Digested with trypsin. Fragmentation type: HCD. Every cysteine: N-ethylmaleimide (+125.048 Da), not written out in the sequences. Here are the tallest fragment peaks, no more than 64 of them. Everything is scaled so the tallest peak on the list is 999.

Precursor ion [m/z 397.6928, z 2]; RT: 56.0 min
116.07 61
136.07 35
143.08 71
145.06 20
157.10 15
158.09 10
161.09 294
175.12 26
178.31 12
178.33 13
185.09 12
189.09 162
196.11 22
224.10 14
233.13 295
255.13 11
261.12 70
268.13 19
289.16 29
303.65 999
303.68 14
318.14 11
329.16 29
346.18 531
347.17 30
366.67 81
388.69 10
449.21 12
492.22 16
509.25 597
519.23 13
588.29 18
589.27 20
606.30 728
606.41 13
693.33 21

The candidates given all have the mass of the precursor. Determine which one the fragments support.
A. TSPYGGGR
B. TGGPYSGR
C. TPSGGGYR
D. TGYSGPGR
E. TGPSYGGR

Answer: A, TSPYGGGR. The b and y ion matches total 10 for A, 3 for B, 5 for C, 3 for D and 4 for E.

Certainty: near certain, 99%
Fragment annotation: imm(Y) (136.07) | int SP-CO (157.10) | y1-NH3 (158.09) | a2 (161.09) | y1 (175.12) | int SP (185.09) | b2 (189.09) | int PY-CO (233.13) | y5^2 (255.13) | int PY (261.12) | b3-H2O (268.13) | y3 (289.16) | y6^2 (303.65) | int PYG (318.14) | y4-NH3 (329.16) | y4 (346.18) | y7^2 (347.17) | precursor-H2O^2 (388.69) | y5-NH3 (492.22) | y5 (509.25) | y6-NH3 (589.27) | y6 (606.30) | y7 (693.33)